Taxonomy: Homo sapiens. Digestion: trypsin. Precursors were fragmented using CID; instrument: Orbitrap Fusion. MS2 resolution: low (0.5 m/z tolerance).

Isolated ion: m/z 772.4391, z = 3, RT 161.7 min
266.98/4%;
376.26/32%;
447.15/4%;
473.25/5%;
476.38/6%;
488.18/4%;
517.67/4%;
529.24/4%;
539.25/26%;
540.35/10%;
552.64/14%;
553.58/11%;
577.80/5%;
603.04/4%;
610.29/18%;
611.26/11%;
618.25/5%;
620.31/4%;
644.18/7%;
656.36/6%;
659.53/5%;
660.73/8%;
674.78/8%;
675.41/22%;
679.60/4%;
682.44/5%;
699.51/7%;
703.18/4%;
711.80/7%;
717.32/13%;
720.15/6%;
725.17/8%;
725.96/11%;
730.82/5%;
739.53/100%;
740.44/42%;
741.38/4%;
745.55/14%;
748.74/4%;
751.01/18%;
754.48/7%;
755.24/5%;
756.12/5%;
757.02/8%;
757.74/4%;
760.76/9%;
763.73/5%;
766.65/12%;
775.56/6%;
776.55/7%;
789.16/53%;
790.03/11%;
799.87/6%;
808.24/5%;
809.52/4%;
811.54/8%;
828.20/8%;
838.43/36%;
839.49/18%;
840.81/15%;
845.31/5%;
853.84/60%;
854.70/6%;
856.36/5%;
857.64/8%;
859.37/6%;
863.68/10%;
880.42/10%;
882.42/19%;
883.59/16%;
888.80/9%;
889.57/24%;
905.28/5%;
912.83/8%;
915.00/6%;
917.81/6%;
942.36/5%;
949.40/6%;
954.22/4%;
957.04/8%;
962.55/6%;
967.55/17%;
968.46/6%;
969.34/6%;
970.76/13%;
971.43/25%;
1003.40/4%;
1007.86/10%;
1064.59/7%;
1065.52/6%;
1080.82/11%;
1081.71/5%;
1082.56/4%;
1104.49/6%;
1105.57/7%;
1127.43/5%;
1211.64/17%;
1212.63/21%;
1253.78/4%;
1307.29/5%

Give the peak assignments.
y1+ +K[+229.1629] 376.26
y2+ +Y 539.25
y3+ +A 610.29
y5+ +VE 838.43
y6+ +E 967.55
y7+ +H 1104.49
y7++ 552.64
y10++ +SIE 717.32
b4+ 656.36
b6+ +LL 882.42
b9+ +SIE 1211.64
b10++ +H 674.78
b11++ +E 739.53
b12++ +V 789.16
b13++ +E 853.84
b14++ +A 888.80
b15++ +Y 970.76
b8-H2O+ 1064.59
b14-NH3++ or b14-H2O++ 880.42
parent-H2O+++ 766.65
y2+ M+1 540.35
y5+ M+1 839.49
y6+ M+1 968.46
b8-H2O+ M+1 1065.52

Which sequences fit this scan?
[+229.1629]-LQGQLLSIEHEVEAYK[+229.1629]
Reliability: high, 99%